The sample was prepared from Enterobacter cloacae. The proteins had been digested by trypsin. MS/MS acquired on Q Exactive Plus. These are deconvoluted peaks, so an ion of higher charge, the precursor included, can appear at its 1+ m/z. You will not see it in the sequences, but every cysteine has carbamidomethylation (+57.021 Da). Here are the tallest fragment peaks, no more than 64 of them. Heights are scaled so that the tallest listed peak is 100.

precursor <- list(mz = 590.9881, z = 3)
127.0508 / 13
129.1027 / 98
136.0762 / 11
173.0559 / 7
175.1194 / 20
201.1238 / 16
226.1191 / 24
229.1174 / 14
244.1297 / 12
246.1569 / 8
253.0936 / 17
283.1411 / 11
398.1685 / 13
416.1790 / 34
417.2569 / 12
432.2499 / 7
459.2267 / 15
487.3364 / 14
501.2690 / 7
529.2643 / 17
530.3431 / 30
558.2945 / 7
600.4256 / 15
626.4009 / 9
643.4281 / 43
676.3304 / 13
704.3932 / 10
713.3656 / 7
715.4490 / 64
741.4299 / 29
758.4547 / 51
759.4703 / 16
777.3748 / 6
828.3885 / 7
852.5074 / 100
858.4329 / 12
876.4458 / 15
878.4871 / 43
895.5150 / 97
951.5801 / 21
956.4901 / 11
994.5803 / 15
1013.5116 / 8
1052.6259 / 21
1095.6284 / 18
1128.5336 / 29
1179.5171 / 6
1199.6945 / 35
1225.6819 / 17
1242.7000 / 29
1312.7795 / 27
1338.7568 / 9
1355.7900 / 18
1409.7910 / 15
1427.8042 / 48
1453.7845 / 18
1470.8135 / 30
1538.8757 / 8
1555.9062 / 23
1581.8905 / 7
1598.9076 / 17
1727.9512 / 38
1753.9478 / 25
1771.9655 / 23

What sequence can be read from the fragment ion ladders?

Precursor m/z 590.9881 at 3+ works out to 1769.942 Da neutral mass.

y series, reading in from the C-terminus, initial value water plus a proton (19.018):
y1 175.1194: +156.1016 = R
y2 246.1569: +71.0375 = A
y3 417.2569: +171.1000 = K(+43.01)
y4 530.3431: +113.0862 = L/I
y5 643.4281: +113.0850 = L/I
y6 758.4547: +115.0266 = D
y7 895.5150: +137.0603 = H
y8 994.5803: +99.0653 = V
y9 1095.6284: +101.0481 = T
y10 1242.7000: +147.0716 = F
y11 1355.7900: +113.0900 = L/I
y12 1470.8135: +115.0235 = D
y13 1598.9076: +128.0941 = K
Gap from the last y ion to MH+: 172.04 = a gap (could be D + G, in either order)

b ladder, read from the N-terminal end, beginning with a proton (1.007):
b2 173.0559: +172.0486 = a gap (could be D + G, in either order)
b4 416.1790: +243.1231 = a gap (could be D + K, or R + S, in either order)
b5 529.2643: +113.0853 = L/I
b6 676.3304: +147.0661 = F
b7 777.3748: +101.0444 = T
b8 876.4458: +99.0710 = V
b9 1013.5116: +137.0658 = H
b10 1128.5336: +115.0220 = D

Putting the steps together: (172.0486 Da)KDLFTVHDLLK[+43.0058]AR. This is not a full sequence. I and L are not distinguished.

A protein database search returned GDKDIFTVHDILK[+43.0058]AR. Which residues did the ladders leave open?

- GD: calculated 172.048, observed 172.0486
Whole peptide: calculated 1769.942 Da, measured 1769.942.

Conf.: 90%
Interpreted peaks: 173.0559 b2, 175.1194 y1, 201.1238 int(TV), 229.1174 int(DI), 244.1297 int(DK), 246.1569 y2, 253.0936 int(HD), 283.1411 b3-18, 398.1685 b4-18, 416.1790 b4, 417.2569 y3, 501.2690 a5, 529.2643 b5, 530.3431 y4, 626.4009 y5-17, 643.4281 y5, 676.3304 b6, 741.4299 y6-17, 758.4547 y6, 759.4703 y6 M+1, 777.3748 b7, 858.4329 b8-18, 876.4458 b8, 878.4871 y7-17, 895.5150 y7, 994.5803 y8, 1013.5116 b9, 1095.6284 y9, 1128.5336 b10, 1225.6819 y10-17, 1242.7000 y10, 1338.7568 y11-17, 1355.7900 y11, 1453.7845 y12-17, 1470.8135 y12, 1581.8905 y13-17, 1598.9076 y13